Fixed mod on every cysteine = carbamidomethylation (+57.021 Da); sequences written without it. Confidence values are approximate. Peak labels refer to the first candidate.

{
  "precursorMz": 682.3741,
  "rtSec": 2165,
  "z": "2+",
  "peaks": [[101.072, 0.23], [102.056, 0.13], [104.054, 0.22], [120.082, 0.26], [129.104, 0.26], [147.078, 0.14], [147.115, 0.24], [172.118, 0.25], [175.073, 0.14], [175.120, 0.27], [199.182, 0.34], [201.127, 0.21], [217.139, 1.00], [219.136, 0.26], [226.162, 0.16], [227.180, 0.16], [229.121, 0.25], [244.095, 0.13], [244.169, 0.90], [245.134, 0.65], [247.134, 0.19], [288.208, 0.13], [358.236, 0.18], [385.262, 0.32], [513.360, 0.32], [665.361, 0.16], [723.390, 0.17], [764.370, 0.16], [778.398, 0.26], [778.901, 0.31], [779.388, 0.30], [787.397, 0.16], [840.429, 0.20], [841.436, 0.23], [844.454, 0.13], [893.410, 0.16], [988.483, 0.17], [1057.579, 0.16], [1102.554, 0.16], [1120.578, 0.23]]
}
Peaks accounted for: nothing assigned
Matches: unknown

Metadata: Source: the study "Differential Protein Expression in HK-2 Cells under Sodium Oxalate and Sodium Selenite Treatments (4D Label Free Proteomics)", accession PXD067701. Species sampled: Homo sapiens. Sample details: strain: HK-2; material: cells. The protease used was trypsin. Data were collected with HCD fragmentation on Q Exactive.